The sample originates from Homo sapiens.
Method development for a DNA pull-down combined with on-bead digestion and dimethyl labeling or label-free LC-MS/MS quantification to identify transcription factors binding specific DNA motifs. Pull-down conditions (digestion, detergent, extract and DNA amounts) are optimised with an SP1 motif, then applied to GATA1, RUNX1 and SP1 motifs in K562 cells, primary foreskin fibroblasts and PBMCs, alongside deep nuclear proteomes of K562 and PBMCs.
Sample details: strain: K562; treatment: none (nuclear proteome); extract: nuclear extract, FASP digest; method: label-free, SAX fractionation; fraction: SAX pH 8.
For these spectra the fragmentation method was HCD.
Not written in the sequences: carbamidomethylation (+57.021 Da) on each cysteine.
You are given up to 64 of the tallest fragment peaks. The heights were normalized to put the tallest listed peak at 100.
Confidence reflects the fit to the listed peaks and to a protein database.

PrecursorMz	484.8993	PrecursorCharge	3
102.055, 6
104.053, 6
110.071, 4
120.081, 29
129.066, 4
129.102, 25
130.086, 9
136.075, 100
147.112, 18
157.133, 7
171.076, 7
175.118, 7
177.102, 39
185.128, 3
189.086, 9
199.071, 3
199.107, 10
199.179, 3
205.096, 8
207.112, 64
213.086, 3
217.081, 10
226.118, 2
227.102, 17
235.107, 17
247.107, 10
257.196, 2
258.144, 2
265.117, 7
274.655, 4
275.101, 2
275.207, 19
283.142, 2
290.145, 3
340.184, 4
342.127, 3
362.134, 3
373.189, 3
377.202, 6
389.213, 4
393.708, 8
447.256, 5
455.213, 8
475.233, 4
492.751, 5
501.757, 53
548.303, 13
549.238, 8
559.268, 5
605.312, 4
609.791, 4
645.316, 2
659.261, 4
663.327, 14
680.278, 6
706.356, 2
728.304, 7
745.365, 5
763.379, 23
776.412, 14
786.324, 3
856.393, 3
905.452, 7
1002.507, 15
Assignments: 102.055 is immonium E, 129.102 is y1-H2O, 130.086 is y1-NH3, 136.075 is immonium Y, 147.112 is y1, 189.086 is internal TD-CO, 199.071 is internal TD-H2O, 199.107 is internal PE-CO, 207.112 is a2, 213.086 is internal DP, 217.081 is internal TD, 227.102 is internal PE, 235.107 is b2, 247.107 is internal YT-H2O, 257.196 is y2-H2O, 265.117 is internal YT, 274.655 is y5^2, 275.207 is y2, 340.184 is internal PEL, 342.127 is internal DPE, 447.256 is y4, 455.213 is internal DPEL, 492.751 is y9-H2O^2, 501.757 is y9^2, 548.303 is y5, 559.268 is y10^2, 609.791 is y11^2, 645.316 is y6-H2O, 659.261 is b6-H2O, 663.327 is y6, 776.412 is y7, 905.452 is y8, 1002.507 is y9
Peptide matches:
1. AYTDPELDTGDKK (confidence 0.99)
Modified residues: none; Formula: C62H97N15O25; Calculated mass: 1451.6780 Da; Bonds covered: 10 of 12; Residues the ladder does not order: A1-Y2, G10-D11